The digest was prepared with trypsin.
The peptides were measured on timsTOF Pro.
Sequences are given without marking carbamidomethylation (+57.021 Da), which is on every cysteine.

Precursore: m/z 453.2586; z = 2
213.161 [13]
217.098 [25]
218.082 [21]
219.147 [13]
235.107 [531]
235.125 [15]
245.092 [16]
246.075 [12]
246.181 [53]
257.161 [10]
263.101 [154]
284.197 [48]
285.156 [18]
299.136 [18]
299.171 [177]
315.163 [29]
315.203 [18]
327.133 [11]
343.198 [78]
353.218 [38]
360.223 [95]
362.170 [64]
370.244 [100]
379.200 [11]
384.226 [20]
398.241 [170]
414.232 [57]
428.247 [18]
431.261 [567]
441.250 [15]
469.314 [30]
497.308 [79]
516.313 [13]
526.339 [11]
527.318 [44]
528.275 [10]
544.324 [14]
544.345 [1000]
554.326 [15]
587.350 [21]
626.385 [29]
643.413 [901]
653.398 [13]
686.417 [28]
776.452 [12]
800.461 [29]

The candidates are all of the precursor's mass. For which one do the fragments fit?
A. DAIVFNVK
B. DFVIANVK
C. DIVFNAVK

B, that is, DFVIANVK.

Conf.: 99%
Annotated peaks:
m/z 544.35: y(5)
m/z 643.41: y(6)
m/z 431.26: y(4)
m/z 235.11: a(2)
m/z 299.17: internal IAN
m/z 398.24: internal VIAN
m/z 263.10: b(2)
m/z 360.22: y(3)
m/z 343.20: y(3)-NH3
m/z 362.17: b(3)
m/z 414.23: y(4)-NH3
m/z 246.18: y(2)
m/z 284.20: internal VIA
m/z 527.32: y(5)-NH3
m/z 626.39: y(6)-NH3
m/z 285.16: internal ANV
m/z 245.09: b(2)-H2O
m/z 213.16: internal VI
m/z 528.28: b(5)-H2O